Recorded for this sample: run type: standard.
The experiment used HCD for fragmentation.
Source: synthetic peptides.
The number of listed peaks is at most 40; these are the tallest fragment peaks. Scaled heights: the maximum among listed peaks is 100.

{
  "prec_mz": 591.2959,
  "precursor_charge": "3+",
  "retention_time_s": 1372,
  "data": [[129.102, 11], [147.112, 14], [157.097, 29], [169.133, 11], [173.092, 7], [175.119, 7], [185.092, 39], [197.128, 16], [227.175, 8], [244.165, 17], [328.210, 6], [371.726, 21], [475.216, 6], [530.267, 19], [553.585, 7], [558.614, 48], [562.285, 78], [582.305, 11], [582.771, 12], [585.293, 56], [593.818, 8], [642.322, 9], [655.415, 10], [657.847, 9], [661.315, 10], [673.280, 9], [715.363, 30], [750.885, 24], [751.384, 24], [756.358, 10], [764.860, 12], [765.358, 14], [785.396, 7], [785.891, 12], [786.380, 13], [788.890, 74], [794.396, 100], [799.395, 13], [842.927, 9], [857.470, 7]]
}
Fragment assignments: 147.11 [y1] | 244.17 [y2] | 655.42 [y6] | 328.21 [y6^2] | 371.73 [y7^2] | 857.47 [y8] | 593.82 [y11^2] | 657.85 [y12^2] | 715.36 [y13^2] | 750.89 [y14^2] | 794.40 [y15^2] | 842.93 [y16^2] | 562.29 [y16^3] | 185.09 [b2] | 673.28 [b7] | 764.86 [b15^2] | 129.10 [y1-18] | 785.40 [y15-18^2] | 785.89 [y15-17^2] | 157.10 [a2] | 585.29 [parent-18^3] | 169.13 [VP-28 internal] | 197.13 [VP internal] | 751.38 [y14^2+i] | 765.36 [b15^2+i]
Peptide call: SPSADQSLEDSPSKVPK
Match confidence: 0.99
Formula: C74H122N20O30
Calculated monoisotopic mass: 1770.8636 Da
Precursor error: +1.3 ppm
Explained intensity: 69%
Observed mass: 1770.866 Da
Residues the ladder does not order: L8-E9, P12-V15